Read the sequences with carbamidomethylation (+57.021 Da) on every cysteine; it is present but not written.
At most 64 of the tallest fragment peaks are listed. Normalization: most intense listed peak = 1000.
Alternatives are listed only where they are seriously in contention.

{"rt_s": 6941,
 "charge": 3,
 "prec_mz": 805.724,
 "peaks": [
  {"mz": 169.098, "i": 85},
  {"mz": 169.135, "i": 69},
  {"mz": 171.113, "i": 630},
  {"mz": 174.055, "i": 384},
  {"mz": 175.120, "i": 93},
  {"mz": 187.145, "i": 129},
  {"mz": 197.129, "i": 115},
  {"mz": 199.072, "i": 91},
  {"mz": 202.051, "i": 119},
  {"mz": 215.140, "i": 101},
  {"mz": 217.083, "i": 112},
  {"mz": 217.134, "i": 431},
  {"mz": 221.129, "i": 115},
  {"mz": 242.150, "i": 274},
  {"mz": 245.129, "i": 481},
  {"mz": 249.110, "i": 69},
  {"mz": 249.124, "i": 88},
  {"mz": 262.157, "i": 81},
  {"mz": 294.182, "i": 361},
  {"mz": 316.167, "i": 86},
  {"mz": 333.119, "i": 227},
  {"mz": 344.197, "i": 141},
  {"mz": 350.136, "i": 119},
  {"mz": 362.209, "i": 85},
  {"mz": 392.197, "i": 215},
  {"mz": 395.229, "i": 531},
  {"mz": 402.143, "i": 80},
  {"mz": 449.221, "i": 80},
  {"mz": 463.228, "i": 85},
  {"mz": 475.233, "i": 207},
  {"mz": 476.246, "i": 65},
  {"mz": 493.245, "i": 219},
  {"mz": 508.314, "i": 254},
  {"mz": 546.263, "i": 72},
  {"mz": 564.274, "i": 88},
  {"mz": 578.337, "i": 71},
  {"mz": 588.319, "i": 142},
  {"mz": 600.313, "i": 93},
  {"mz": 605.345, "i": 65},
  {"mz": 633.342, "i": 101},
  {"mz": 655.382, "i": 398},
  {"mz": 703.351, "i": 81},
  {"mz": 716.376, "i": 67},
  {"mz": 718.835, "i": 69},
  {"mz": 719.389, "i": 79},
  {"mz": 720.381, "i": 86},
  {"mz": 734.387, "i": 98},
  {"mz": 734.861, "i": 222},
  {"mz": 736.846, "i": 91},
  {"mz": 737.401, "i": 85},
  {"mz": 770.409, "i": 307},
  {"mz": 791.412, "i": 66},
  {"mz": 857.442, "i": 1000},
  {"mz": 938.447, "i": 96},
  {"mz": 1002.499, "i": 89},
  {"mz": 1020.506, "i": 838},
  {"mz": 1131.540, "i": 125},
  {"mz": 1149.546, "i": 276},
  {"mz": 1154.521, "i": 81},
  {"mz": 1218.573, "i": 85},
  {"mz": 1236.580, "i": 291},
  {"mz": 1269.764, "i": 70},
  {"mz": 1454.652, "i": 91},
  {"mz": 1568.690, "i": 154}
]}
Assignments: 294.18: y2 +FK, 395.23: y3 +T, 508.31: y4 +L, 655.38: y5 +F, 770.41: y6 +D, 857.44: y7 +S, 1020.51: y8 +Y, 1149.55: y9 +E, 1236.58: y10 +S, 1454.65: y11 +W[Dioxidation], 1568.69: y12 +N, 171.11: b2 +GI, 242.15: b3 +A, 633.34: b6 +PFF, 734.39: b7 +T, 1002.50: y8-H2O, 1131.54: y9-H2O, 1218.57: y10-H2O, 716.38: b7-H2O, 605.35: a6, 169.10: AP internal, 187.15: TL-CO internal, 197.13: TL-H2O internal, 199.07: SE-H2O internal, 215.14: TL internal, 217.08: SE internal, 217.13: PF-CO internal, 221.13: FT-CO internal, 245.13: PF internal, 249.12: FT internal, 316.17: APF internal, 333.12: NW[Dioxidation] internal, 344.20: FTL-H2O internal, 350.14: SDF internal, 362.21: FTL internal, 392.20: PFF internal, 493.25: PFFT internal
Leading candidate: GIAPFFTLNW[Dioxidation]SEYSDFLTFK 0.90
Modified residues: dioxidation on W10; Formula: C117H159N23O33; Monoisotopic mass: 2414.1471 Da; Bond coverage: 15 of 19; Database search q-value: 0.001; Protein's organism: Chlamydomonas reinhardtii; Neutral mass: 2414.150 Da; Order taken from the database: G1-I2, P4-F6, F19-K20

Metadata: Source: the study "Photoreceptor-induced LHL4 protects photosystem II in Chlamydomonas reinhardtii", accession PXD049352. The origin of the sample is Chlamydomonas reinhardtii. enzyme=trypsin. What were the spectra measured on? Orbitrap Exploris 480.